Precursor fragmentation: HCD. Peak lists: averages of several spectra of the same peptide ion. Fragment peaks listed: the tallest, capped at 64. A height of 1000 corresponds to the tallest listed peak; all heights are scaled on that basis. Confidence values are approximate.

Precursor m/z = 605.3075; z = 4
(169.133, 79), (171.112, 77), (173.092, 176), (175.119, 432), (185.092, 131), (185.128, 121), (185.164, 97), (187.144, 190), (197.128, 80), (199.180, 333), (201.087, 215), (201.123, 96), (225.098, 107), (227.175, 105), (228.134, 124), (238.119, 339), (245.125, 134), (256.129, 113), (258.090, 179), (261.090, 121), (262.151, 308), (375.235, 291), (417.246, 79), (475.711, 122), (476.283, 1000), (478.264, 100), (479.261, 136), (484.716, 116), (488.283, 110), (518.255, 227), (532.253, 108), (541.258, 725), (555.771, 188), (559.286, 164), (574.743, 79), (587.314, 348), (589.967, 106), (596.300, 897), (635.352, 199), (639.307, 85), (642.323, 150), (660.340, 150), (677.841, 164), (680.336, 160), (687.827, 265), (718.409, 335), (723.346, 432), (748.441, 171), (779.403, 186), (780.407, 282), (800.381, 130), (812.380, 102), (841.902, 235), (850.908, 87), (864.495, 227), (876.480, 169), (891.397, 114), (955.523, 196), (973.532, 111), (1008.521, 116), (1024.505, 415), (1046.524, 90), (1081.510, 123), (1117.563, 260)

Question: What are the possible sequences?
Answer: LLN(deam)HSELTHAPC(cam)APGTLETLSR, 0.99

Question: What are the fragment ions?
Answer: [(175.119, "y1"), (199.180, "a2"), (201.123, "internal LS"), (225.098, "internal HS"), (227.175, "b2"), (238.119, "internal PGT-H2O"), (245.125, "y2-NH3"), (256.129, "internal PGT"), (258.090, "internal PC(cam)"), (262.151, "y2"), (375.235, "y3"), (476.283, "y4"), (478.264, "y9-H2O 2+"), (479.261, "b4"), (559.286, "b10 2+"), (587.314, "y5-H2O"), (642.323, "y12-H2O 2+"), (677.841, "y13-H2O 2+"), (687.827, "b12 2+"), (718.409, "y6"), (723.346, "b13 2+"), (800.381, "b15 2+"), (841.902, "b16-H2O 2+"), (850.908, "b16 2+"), (876.480, "y8"), (955.523, "y9-H2O"), (973.532, "y9"), (1046.524, "b9"), (1117.563, "b10")]